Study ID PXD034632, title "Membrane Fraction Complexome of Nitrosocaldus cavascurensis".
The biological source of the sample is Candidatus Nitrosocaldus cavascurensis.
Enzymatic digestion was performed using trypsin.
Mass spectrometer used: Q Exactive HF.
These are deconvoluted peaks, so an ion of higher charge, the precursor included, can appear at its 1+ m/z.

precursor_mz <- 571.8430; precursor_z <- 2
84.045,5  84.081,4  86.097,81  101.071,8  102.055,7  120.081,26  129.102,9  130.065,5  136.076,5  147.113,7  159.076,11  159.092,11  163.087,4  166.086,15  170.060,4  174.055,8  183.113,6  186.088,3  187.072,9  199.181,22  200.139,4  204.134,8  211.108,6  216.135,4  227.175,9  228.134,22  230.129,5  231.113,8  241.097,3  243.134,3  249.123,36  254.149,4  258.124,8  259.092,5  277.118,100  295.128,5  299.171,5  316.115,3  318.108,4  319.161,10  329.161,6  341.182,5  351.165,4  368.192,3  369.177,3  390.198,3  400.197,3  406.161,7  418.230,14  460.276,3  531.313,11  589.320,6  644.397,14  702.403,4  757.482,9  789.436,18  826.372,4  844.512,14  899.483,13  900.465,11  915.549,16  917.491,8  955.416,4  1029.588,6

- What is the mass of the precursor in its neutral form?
  Mass (neutral) 1141.671 Da, computed as (m/z − 1.00728) × 2.

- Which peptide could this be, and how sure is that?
  LNASLLIVDGK
Confidence: 0.99

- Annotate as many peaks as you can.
  imm. K-17 (84.081), imm. L/I (86.097), y1-18 (129.102), y1 (147.113), a2 (200.139), y2 (204.134), b2-17 (211.108), b2 (228.134), b3 (299.171), y3 (319.161), b4-18 (368.192), b4-17 (369.177), y4 (418.230), y5 (531.313), y6 (644.397), y7 (757.482), y8 (844.512), y9 (915.549), y10 (1029.588)

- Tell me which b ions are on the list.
  b2 and b3.